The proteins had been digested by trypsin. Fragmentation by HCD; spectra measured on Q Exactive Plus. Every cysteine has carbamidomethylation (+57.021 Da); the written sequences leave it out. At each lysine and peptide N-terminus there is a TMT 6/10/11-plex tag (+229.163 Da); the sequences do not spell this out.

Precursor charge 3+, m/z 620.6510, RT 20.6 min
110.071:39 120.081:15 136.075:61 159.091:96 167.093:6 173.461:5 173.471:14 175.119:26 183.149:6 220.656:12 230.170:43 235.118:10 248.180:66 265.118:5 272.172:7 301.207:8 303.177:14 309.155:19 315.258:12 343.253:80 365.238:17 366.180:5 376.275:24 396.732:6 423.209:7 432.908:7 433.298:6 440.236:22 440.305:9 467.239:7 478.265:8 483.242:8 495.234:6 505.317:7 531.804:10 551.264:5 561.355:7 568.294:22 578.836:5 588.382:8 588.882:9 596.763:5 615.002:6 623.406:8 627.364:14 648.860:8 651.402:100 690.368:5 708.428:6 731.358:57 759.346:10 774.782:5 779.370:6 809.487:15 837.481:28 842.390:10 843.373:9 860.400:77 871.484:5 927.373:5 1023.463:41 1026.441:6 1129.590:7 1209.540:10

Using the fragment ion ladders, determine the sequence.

Taking the precursor at m/z 620.6510 with its charge of 3+, we get a neutral mass of 1858.931 Da.

y series read C-terminus first; origin at water plus a proton (19.018):
y1 175.119: +156.101 = R
y2 303.177: +128.058 = Q
y3 440.236: +137.059 = H
y4 568.294: +128.058 = Q
y5 731.358: +163.064 = Y
y6 860.400: +129.042 = E
y7 1023.463: +163.063 = Y
y8 1209.540: +186.077 = W
From the final y ion to the full peptide (MH+): 650.40 = a gap (residues unknown)

Starting from a proton (1.007), the b series reads from the N-terminus:
b1 343.253: +342.246 = L/I with the terminal +229.16
b2 440.305: +97.052 = P
b4 651.402: +211.097 = a gap that may be N + P (this step gives no order)
b5 837.481: +186.079 = W
b7 1129.590: +292.109 = a gap that may be E + Y (this step gives no order)

Reading, N- to C-terminus: LP[211.097]WYEYQHQR (unresolved stretches are given as masses). L = Leu or Ile.

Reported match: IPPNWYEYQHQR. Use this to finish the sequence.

PN weighs 211.096, for the gap of 211.097.
Its calculated mass is 1858.932 Da, and the precursor gives 1858.931.

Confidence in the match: very strong
Assigned peaks: [(175.119, "y1+"), (303.177, "y2+"), (440.236, "y3+"), (568.294, "y4+"), (731.358, "y5+"), (366.180, "y5++"), (860.400, "y6+"), (1023.463, "y7+"), (1209.540, "y8+"), (759.346, "y11++"), (343.253, "b1+"), (440.305, "b2+"), (651.402, "b4+"), (837.481, "b5+"), (1129.590, "b7+"), (423.209, "y3-NH3+"), (551.264, "y4-NH3+"), (842.390, "y6-H2O+"), (843.373, "y6-NH3+"), (596.763, "y8-NH3++"), (315.258, "a1+"), (623.406, "a4+"), (809.487, "a5+"), (309.155, "PPN internal"), (495.234, "PPNW internal"), (110.071, "Imm-H"), (136.075, "Imm-Y"), (159.091, "Imm-W"), (230.170, "tag ion")]